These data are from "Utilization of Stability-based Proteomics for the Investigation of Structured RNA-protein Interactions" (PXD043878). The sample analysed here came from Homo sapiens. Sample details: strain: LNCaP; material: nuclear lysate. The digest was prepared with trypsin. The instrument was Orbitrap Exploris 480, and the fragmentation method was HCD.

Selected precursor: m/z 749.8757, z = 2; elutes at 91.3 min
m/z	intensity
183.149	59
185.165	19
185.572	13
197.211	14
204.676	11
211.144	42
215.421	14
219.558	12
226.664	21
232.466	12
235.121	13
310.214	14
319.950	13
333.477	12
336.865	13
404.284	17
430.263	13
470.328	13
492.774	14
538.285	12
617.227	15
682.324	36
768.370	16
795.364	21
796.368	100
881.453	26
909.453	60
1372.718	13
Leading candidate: (+304.21)-VC(+45.99)ENIPIVLC(+45.99) (prob. 0.45) / anything else (prob. 0.55)
Neutral mass: 1497.737 Da
Interpreted peaks: {"310.214": "internal PIV", "404.284": "b1+", "682.324": "b3+", "768.370": "a4+", "796.368": "b4+", "881.453": "a5+", "909.453": "b5+"}